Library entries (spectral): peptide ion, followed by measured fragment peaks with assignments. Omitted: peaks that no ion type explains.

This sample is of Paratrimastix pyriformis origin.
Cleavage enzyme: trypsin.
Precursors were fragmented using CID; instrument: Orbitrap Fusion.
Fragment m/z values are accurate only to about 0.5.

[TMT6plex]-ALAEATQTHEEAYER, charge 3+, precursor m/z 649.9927
'1034.42': 22 (y8); '1015.57': 10 (b8); '887.64': 15 (b14(2+))
'824.65': 12 (y14(2+)); '797.28': 13 (y6+i); '796.32': 24 (y6)
'741.56': 23 (b12(2+)); '686.52': 11 (b5+i); '685.48': 20 (b5)
'667.28': 18 (y5); '644.40': 100 (prec-H2O(3+)); '641.50': 97 (b10(2+))
'632.51': 51 (y10(2+) or b10-H2O(2+)); '623.31': 26 (y10-H2O(2+)); '615.70': 22 (b4+i)
'614.53': 48 (b4); '581.86': 22 (y9(2+)); '538.20': 12 (y4)
'517.84': 27 (y8(2+))
Probability correct: 99%

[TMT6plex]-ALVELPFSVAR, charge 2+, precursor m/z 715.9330
'1256.83': 12 (b10); '1185.78': 5 (b9); '1167.82': 8 (b9-H2O)
'1131.65': 13 (y10+i); '1130.68': 52 (y10); '1086.59': 11 (b8)
'1068.73': 9 (b8-H2O); '1017.64': 67 (y9); '999.67': 9 (b7)
'918.52': 74 (y8); '789.59': 77 (y7); '772.44': 5 (y7-NH3)
'756.47': 9 (b5+i); '755.44': 95 (b5); '727.61': 7 (a5)
'706.87': 38 (prec-H2O(2+)); '677.23': 7 (y6+i); '676.35': 63 (y6)
'659.42': 10 (y6-NH3); '643.34': 18 (b4+i); '642.32': 100 (b4)
'614.39': 8 (a4); '513.31': 47 (b3); '485.36': 7 (a3)
'414.32': 62 (b2); '386.36': 8 (a2); '301.25': 46 (b1)
'273.33': 15 (a1)
Probability correct: 99%